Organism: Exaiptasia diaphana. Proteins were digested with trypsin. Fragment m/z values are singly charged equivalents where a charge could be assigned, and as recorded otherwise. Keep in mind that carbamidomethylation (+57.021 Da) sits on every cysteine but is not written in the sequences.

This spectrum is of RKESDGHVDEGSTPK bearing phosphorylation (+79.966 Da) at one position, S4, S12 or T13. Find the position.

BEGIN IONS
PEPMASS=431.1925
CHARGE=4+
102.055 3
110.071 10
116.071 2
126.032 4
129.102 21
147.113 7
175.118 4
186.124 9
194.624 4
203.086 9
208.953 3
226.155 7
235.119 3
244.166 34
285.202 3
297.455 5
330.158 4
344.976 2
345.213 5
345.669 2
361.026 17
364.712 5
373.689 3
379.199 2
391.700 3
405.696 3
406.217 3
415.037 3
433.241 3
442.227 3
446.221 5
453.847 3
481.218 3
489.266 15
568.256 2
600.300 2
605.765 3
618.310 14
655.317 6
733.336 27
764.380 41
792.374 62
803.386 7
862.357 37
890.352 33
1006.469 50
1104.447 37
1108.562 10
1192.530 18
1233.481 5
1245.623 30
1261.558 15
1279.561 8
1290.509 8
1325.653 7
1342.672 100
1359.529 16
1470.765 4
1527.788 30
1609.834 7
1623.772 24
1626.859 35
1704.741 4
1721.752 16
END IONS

y7+ at 733.336, b7+ at 890.352 and b9+ at 1104.447 can be matched with the modification on S4, but not with it on S12. Checked against y7+ at 733.336, b7+ at 890.352 and b9+ at 1104.447: S4 fits, no fit for T13. With the modification at S4, the peptide reads RKES(+79.97)DGHVDEGSTPK.

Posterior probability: 0.99
Peaks accounted for: y1+ 147.113 | y2+ 244.166 | y3+ 345.213 | y5+ 489.266 | y6+ 618.310 | y7+ 733.336 | b2+ 285.202 | b7+ 890.352 | b7+++ 297.455 | b9+ 1104.447 | b10+ 1233.481 | b11+ 1290.509 | y1-H2O+ 129.102 | y2-H2O+ 226.155 | y6-H2O+ 600.300 | y12-H3PO4++ 605.765 | b6-H3PO4+ 655.317 | b7-H3PO4+ 792.374 | b8-H3PO4++ 446.221 | b9-H3PO4+ 1006.469 | b10-H3PO4++ 568.256 | b11-H3PO4+ 1192.530 | b12-H3PO4+ 1279.561 | b12-H2O+ 1359.529 | a7+ 862.357 | precursor+ 1721.752 | Imm-E 102.055 | Imm-H 110.071